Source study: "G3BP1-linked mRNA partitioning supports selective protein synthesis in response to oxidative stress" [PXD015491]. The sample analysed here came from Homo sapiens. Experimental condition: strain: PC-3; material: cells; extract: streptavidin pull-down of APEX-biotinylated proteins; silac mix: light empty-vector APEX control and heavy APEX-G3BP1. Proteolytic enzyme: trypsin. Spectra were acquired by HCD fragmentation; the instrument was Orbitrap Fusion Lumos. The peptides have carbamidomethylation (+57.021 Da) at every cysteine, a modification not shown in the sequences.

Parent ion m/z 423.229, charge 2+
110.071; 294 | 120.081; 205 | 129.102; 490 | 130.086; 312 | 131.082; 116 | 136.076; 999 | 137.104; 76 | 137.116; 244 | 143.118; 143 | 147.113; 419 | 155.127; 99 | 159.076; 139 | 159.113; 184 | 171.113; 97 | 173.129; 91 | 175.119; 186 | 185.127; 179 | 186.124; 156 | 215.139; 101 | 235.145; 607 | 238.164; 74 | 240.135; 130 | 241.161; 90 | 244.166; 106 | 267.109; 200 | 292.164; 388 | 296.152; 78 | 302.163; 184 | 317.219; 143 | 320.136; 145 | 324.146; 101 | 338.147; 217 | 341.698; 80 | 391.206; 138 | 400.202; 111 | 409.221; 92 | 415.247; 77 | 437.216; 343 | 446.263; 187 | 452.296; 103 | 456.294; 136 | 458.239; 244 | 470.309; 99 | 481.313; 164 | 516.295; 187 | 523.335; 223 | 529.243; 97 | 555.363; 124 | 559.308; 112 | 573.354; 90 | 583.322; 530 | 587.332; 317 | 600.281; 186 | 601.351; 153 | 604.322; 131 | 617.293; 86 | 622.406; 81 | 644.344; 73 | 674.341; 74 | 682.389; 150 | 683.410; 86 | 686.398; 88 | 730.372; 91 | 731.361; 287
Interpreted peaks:
mz,ion
147.11,y(1)
317.22,y(3)
446.26,y(4)
583.32,y(5)
292.16,y(5)++
682.39,y(6)
341.70,y(6)++
400.20,b(3)
529.24,b(4)
600.28,b(5)
129.10,y(1)-H2O
130.09,y(1)-NH3
235.15,a(2)
320.14,int. HEA-H2O
338.15,int. HEA
437.22,int. VHEA
110.07,imm H
136.08,imm Y
Top hit: YVHEAVK
Match confidence: very high, 99%
Calculated mass: 844.4443 Da
Cleavages seen: 6 of 6
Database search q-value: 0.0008
From protein: Plectin (PLEC, Q15149)
Position in protein: 3545-3551
Organism: Homo sapiens
Cleavage: one end was not made by the enzyme
Residues the ladder does not order: none